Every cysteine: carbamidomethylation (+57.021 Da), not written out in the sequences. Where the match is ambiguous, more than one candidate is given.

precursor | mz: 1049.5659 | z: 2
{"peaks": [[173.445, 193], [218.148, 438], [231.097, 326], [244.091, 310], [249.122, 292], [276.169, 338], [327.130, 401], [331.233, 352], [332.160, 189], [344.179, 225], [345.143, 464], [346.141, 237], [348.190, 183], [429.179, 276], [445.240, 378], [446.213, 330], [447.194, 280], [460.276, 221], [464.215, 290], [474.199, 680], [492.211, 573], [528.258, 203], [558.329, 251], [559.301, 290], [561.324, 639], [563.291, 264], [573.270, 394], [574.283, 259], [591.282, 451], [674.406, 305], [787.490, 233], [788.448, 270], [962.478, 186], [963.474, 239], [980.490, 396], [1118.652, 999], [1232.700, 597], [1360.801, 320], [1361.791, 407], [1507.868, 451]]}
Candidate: GGETFVFKNPSFLITELAK
ID confidence: near certain
Calculated mass: 2097.1146 Da
Precursor error: +1.2 ppm
Cleavages seen: 13 of 18
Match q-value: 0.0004
Source protein: UDP-N-acetylglucosamine 4,6-dehydratase (pseB, D5RFG3)
Residues: 227-245
Organism: Fusobacterium nucleatum
Observed mass: 2097.117 Da
Assignments:
y2: 218.148
internal ET: 231.097
b3: 244.091
b4-H2O: 327.130
y3: 331.233
internal PSF: 332.160
b4: 345.143
y4: 460.276
a5: 464.215
b5-H2O: 474.199
b5: 492.211
internal PSFLI: 558.329
y5: 561.324
b6-H2O: 573.270
b11-NH3++: 574.283
b6: 591.282
y6: 674.406
y7: 787.490
b9-H2O: 962.478
b9-NH3: 963.474
b9: 980.490
y10: 1118.652
y11: 1232.700
y12: 1360.801
y13: 1507.868

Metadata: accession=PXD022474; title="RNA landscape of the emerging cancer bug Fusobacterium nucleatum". Sample: Fusobacterium nucleatum subsp. nucleatum ATCC 23726. Conditions of this sample: strain: ATCC 23726. The proteins underwent trypsin digestion. Spectra were recorded on Orbitrap Fusion using HCD fragmentation.